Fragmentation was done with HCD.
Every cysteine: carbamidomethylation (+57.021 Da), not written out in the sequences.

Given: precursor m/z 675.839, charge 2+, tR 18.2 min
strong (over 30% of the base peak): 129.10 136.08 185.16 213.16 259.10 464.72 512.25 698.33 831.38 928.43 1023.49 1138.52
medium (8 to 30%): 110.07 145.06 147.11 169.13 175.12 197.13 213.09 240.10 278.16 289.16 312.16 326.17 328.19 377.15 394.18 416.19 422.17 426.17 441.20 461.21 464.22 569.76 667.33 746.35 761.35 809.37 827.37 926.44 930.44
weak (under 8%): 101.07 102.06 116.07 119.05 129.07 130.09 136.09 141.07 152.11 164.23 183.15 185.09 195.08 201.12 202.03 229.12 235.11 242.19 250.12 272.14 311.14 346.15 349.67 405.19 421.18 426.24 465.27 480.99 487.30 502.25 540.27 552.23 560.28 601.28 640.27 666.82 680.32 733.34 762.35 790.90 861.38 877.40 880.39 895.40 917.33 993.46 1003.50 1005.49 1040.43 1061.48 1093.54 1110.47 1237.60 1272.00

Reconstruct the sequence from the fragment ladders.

At charge 2+, a precursor m/z of 675.839 gives a neutral mass of 1349.663 Da.

In the y series, reading runs from the C-terminus and begins at water plus a proton (19.018):
y1 147.11: +128.09 = K
y2 278.16: +131.05 = M
y ion 464.22: +186.06 = possibly W, or A + D, or E + G
y ion 601.28: +137.06 = H
y ion 698.33: +97.05 = P
y ion 827.37: +129.04 = E
y ion 926.44: +99.07 = V
y ion 1023.49: +97.05 = P
y ion 1138.52: +115.03 = D
y ion 1237.60: +99.08 = V
Delta mass, final y ion to intact peptide (MH+): 113.07 = L/I

We read the b series from the N-terminus, starting from a proton (1.007):
b2 213.16: +212.15 = possibly L/I + V
b3 328.19: +115.03 = D

Partial sequence: LVDPVEPH[186.06 Da]MK. Leu and Ile weigh the same, so both are written L.

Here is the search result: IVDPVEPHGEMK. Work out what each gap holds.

186.06 Da is GE, whose residues add up to 186.064.
Its calculated mass is 1349.665 Da, and the precursor gives 1349.663.

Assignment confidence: confident, 99%
Matched peaks: 185.16 a2 | 1023.49 y9 | 698.33 y6 | 512.25 y9++ | 1138.52 y10 | 213.16 b2 | 129.10 y1-H2O | 827.37 y7 | 328.19 b3 | 569.76 y10++ | 147.11 y1 | 326.17 PVE internal | 169.13 PV-CO internal | 926.44 y8 | 809.37 y7-H2O | 197.13 PV internal | 278.16 y2 | 312.16 VDP internal | 110.07 Imm-H | 213.09 DP internal | 667.33 precursor-NH3++ | 464.22 y4 | 185.09 DP-CO internal | 1237.60 y11 | 680.32 y6-H2O | 130.09 y1-NH3 | 102.06 Imm-E | 601.28 y5 | 229.12 VE internal | 1005.49 y9-H2O | 552.23 PHGEM internal | 421.18 EPHG internal | 349.67 y6++ | 560.28 PVEPH internal | 201.12 VE-CO internal | 405.19 y7-H2O++